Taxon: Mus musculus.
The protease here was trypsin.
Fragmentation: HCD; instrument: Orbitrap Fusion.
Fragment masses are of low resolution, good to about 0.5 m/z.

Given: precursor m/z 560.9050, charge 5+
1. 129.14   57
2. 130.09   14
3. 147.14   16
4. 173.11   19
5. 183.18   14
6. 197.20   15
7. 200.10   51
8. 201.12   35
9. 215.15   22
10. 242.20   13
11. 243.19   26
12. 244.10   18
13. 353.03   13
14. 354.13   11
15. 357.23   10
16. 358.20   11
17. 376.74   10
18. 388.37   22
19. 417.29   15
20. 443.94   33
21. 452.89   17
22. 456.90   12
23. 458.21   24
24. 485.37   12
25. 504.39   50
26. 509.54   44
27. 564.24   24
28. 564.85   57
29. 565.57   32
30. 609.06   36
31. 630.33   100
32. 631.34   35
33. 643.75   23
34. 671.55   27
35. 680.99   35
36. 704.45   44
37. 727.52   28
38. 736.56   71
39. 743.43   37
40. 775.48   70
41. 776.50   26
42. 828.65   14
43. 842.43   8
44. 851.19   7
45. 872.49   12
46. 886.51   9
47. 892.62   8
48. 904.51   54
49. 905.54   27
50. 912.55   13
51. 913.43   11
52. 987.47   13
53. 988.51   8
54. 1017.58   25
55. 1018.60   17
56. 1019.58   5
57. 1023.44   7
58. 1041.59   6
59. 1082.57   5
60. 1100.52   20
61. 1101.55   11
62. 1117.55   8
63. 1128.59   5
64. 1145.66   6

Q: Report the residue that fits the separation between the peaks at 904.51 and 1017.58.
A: The spacing comes out at 113.07. That corresponds to leucine or isoleucine (L/I), residue mass 113.08.

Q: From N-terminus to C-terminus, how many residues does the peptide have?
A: 26 amino acid residues.

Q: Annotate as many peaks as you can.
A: 147.14: y1 +K, 417.29: y4 +AAK, 504.39: y5 +S, 704.45: y7 +SL, 353.03: y7 2+, 775.48: y8 +A, 388.37: y8 2+, 904.51: y9 +E, 452.89: y9 2+, 1017.58: y10 +L, 509.54: y10 2+, 1145.66: y11 +Q, 609.06: y12 2+ +A, 443.94: y13 3+ +I, 851.19: y16 2+ +KDQ, 643.75: y18 3+ +DL, 458.21: b4, 630.33: b6 +GD, 743.43: b7 +L, 872.49: b8 +E, 987.47: b9 +D, 1100.52: b10 +L, 736.56: b13 2+ +KDQ, 828.65: b15 2+ +IA, 892.62: b16 2+ +Q, 129.14: y1-H2O, 886.51: y9-H2O, 1128.59: y11-NH3, 1082.57: b10-H2O, 727.52: b13-H2O 2+, 631.34: b6 isotope, 776.50: y8 isotope, 905.54: y9 isotope, 988.51: b9 isotope, 1018.60: y10 isotope, 1101.55: b10 isotope

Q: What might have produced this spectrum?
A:
#1 KSLEGDLEDLKDQIAQLEASLSAAKK (prob. 99%)